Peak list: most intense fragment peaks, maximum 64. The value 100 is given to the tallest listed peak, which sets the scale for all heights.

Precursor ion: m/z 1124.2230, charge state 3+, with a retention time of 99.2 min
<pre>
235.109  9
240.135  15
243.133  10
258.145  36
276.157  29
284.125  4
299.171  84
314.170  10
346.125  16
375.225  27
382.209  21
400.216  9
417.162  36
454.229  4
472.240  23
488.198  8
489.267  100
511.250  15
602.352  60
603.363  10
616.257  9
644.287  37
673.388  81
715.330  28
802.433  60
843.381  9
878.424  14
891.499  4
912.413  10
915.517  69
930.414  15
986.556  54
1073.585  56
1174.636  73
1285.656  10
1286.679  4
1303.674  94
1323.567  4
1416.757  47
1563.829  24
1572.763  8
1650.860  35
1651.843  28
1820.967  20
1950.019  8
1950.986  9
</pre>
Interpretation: (+57.02)-AVATEDAQSYAEKEGLSFIETSALEALNVEK
Confidence in the match: 60%
Peak annotations:
489.267 → y4
1303.674 → y12
299.171 → b3
673.388 → y6
1174.636 → y11
915.517 → y8
802.433 → y7
602.352 → y5
1073.585 → y10
986.556 → y9
1416.757 → y13
644.287 → b6
417.162 → internal-ATED
258.145 → y2-18
1650.860 → y15
276.157 → y2
715.330 → b7
375.225 → y3
1563.829 → y14
472.240 → y4-17
382.209 → b4-18
1820.967 → y17
346.125 → internal-TED
930.414 → b9
511.250 → b5-18
243.133 → internal-IE
912.413 → b9-18
1285.656 → y12-18
314.170 → internal-ALE
843.381 → b8
400.216 → b4
235.109 → internal-YA
1950.019 → y18

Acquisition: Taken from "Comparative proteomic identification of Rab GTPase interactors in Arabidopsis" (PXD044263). Organism(s): Arabidopsis thaliana. Sample details: strain: Col-0; material: roots; treatment: naphthyl acetic acid; dose: 5 µM; time: 3 days after treatment (17 days growth); medium: 0.3x Murashige and Skoog, 1% sucrose, liquid; extract: anti-GFP co-immunoprecipitation of crosslinked microsomes. The digesting enzyme was trypsin. MS used: Q Exactive.